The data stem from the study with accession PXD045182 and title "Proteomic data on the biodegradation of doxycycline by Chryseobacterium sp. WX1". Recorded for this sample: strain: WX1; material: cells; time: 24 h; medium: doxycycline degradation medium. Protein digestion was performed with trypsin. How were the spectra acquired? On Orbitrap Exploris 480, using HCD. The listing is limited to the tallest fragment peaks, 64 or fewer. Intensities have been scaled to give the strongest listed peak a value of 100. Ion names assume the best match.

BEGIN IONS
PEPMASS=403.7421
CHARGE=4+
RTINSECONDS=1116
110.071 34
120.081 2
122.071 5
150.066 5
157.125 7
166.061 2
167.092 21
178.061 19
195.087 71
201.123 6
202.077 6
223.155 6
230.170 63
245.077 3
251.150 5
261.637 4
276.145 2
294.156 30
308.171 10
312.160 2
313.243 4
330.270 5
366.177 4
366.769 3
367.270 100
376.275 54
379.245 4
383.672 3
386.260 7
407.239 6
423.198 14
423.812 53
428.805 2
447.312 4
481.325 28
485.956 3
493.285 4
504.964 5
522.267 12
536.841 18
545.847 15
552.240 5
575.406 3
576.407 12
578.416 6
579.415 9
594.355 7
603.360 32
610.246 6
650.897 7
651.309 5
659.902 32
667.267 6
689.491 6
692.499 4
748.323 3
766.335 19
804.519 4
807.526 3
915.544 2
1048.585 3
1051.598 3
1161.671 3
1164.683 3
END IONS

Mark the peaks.
y1 +K[TMT6plex] = 376.275; y2²⁺ +K[TMT6plex] = 367.270; y3²⁺ +L = 423.812; y4²⁺ +D = 481.325; y5²⁺ +E = 545.847; y6²⁺ +D = 603.360; y7²⁺ +I = 659.902; y8³⁺ +H = 485.956; y9³⁺ +G = 504.964; b3 +VGH = 294.156; b4 +I = 407.239; b5 +D = 522.267; b5²⁺ = 261.637; b6 +E = 651.309; b7 +D = 766.335; b7²⁺ = 383.672; y5-H2O²⁺ = 536.841; y6-H2O²⁺ = 594.355; y7-H2O²⁺ = 650.897; b3-H2O = 276.145; b7-H2O = 748.323; a4 = 379.245; GH-CO internal = 167.092; GH internal = 195.087; HI-CO internal = 223.155; DE internal = 245.077; HI internal = 251.150; GHI internal = 308.171; HID internal = 366.177; GHID internal = 423.198; immonium H = 110.071; cleaved tag = 230.170

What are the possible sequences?
1) VGHIDEDLK[TMT6plex]K[TMT6plex], very high

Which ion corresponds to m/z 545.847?
The annotation at m/z 545.847 is y5²⁺, which stands for the last 5 residues (EDLKK), charge 2+.